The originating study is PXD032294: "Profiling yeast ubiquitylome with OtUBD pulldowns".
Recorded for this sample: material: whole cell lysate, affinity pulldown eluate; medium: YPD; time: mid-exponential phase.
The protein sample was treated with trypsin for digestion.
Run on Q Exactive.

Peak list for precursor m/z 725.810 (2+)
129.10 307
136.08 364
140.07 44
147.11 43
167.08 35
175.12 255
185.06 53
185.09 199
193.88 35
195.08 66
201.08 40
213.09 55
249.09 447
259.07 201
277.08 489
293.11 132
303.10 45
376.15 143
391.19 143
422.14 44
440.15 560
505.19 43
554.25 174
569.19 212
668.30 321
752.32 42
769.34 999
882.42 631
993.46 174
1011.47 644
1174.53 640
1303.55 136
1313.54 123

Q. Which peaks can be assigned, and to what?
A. 175.12 [y1], 391.19 [y3], 554.25 [y4], 668.30 [y5], 769.34 [y6], 882.42 [y7], 1011.47 [y8], 1174.53 [y9], 277.08 [b2], 440.15 [b3], 569.19 [b4], 752.32 [y6-NH3], 993.46 [y8-H2O], 213.09 [b2-CH4SO], 259.07 [b2-H2O], 376.15 [b3-CH4SO], 505.19 [b4-CH4SO], 249.09 [a2], 293.11 [int(EY)], 136.08 [imm Y]

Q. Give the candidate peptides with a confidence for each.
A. M[+15.9949]EYEITNYSER
Confidence in the match: high

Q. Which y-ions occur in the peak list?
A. y1, y3, y4, y5, y6, y7, y8 and y9.

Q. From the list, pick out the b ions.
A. b2, b3 and b4.

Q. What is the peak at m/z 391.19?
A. m/z 391.19 is due to y3, that is, the last 3 residues (SER), charge 1+.

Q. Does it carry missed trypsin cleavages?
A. Missed cleavages: none.